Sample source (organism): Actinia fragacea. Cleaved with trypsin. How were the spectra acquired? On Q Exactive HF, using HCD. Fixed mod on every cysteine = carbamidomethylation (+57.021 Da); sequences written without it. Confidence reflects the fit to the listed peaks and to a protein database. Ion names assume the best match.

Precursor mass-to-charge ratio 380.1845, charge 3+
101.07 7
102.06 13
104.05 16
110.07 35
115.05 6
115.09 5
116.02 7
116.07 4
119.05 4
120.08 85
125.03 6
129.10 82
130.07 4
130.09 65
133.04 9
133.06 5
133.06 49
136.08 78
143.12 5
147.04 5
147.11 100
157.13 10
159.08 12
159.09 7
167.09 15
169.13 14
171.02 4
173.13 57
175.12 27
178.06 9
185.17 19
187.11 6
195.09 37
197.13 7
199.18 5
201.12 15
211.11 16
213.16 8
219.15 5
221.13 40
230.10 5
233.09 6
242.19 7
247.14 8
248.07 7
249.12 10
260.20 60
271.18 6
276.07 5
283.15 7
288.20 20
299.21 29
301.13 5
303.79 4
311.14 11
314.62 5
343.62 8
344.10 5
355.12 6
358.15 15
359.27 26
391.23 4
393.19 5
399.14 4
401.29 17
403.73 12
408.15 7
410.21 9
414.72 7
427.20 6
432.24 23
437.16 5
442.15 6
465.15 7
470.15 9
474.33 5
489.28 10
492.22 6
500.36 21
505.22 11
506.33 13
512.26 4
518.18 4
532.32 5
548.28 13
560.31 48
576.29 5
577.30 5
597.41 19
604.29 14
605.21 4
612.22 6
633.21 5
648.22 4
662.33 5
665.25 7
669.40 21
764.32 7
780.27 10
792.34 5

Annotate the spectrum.
147.11 y1; 120.08 imm F; 129.10 y1-H2O; 136.08 imm Y; 130.09 y1-NH3; 260.20 y2; 110.07 imm H; 359.27 y3; 432.24 y7^2+; 669.40 y5; 358.15 int GHY; 506.33 y4; 403.73 y6^2+; 505.22 int GHYF; 780.27 b6; 133.04 imm C(cam); 410.21 int YFV; 470.15 b4; 242.19 y2-H2O; 248.07 a2; 355.12 int CGH; 442.15 a4; 633.21 b5; 276.07 b2; 512.26 y8^2+; 605.21 a5; 518.18 int CGHY

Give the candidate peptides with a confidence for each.
DCGHYFVIK, very high

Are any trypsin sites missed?
Missed sites: 0.